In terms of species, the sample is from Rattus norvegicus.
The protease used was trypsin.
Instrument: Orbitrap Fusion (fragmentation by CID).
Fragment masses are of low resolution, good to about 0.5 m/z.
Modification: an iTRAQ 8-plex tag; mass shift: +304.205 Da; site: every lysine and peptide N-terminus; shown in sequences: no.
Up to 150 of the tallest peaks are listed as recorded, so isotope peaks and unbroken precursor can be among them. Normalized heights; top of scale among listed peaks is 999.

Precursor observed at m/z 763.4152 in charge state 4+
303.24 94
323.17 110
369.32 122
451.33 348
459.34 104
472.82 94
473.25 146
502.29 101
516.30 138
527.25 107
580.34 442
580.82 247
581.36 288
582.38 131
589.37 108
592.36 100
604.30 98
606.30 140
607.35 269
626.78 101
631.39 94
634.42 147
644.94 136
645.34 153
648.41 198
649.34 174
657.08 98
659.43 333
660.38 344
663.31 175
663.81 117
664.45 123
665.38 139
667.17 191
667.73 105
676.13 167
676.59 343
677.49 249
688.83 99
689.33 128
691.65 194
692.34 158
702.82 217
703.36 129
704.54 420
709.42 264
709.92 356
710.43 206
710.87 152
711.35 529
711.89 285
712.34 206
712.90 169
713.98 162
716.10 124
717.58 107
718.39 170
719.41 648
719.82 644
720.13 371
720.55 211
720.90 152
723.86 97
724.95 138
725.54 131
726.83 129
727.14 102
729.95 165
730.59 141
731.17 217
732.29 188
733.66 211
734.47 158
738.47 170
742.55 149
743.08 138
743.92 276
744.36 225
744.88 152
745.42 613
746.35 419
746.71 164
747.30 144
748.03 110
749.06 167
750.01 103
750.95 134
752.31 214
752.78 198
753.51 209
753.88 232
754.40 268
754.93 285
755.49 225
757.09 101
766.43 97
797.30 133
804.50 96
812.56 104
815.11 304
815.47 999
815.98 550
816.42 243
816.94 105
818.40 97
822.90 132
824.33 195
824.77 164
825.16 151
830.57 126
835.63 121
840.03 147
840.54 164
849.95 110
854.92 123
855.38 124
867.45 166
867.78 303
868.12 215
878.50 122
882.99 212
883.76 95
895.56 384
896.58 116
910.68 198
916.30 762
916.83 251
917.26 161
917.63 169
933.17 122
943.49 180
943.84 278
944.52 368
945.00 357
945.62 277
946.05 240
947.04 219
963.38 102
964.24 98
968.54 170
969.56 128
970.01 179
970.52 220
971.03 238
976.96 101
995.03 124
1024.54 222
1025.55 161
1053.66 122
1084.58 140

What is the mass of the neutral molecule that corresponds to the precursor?
Neutral mass = 4 × (m/z − 1.00728) = 3049.632 Da.

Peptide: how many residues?
A total of 16 residues.

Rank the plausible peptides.
  KFFQEEVIPYHEEWEK (prob. 99%)

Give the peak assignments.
[(451.33, "y1"), (580.34, "y2"), (766.43, "y3"), (895.56, "y4"), (1024.54, "y5"), (711.35, "y8++"), (815.47, "b8++"), (676.59, "b11+++"), (719.41, "b12+++"), (867.78, "b15+++"), (896.58, "y4 M+1"), (1025.55, "y5 M+1")]

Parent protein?
Long-chain specific acyl-CoA dehydrogenase, mitochondrial (Acadl, P15650), residues 66 to 81.